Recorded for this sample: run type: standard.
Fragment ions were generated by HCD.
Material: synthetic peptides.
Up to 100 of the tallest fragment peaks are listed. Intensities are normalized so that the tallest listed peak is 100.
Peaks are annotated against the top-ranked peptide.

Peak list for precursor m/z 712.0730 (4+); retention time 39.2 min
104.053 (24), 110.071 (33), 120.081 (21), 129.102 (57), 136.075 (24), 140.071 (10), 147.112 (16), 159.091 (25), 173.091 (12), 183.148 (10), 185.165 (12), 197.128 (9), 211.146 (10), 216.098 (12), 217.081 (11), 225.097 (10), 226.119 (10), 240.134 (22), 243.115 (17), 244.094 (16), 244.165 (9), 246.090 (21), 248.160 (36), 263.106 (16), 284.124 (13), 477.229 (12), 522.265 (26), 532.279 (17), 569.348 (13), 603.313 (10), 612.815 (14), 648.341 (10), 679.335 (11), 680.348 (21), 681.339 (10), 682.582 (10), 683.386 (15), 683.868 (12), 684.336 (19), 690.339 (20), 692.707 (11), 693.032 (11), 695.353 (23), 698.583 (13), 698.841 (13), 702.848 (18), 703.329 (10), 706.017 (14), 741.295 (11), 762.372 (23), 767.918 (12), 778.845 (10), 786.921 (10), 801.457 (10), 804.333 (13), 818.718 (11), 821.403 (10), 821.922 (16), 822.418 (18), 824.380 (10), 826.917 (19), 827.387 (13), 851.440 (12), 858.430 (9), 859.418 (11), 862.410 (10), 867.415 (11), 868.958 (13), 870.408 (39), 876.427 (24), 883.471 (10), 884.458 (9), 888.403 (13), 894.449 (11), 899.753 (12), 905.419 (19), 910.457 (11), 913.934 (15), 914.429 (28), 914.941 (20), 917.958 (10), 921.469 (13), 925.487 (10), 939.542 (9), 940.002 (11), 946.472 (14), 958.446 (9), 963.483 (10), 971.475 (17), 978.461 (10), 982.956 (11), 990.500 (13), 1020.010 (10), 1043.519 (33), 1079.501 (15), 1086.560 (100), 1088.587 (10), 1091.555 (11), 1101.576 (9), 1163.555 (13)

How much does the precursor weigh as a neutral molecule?
It is 2844.263 Da, since (m/z − 1.00728) × 4 gives that value.

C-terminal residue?
Lysine (K).

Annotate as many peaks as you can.
y1 +K (147.112), y2 +T (248.160), y4 +ND (477.229), y6 +NV (690.339), y7 +W (876.427), y9 +PI (1086.560), y12++ +NWH (762.372), y14++ +SE (870.408), y15++ +S (913.934), y20+++ (824.380), y22+++ +NE (905.419), b2 +MN (246.090), b6 (804.333), y1-H2O (129.102), y3-H2O++ (173.091), y10-H2O++ (603.313), b4-H2O++ (243.115), Imm-M (104.053), Imm-H (110.071), Imm-W (159.091), y15++ iso1 (914.429)

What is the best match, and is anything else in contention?
1) MNEKWDTNSSENWHPIWNVNDTK (confidence 0.99)

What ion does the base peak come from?
The ion y9 accounts for m/z 1086.560: the last 9 residues (PIWNVNDTK), charge 1+.

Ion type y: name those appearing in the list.
y1, y2, y4, y6, y7, y9, y12, y14, y15, y20 and y22.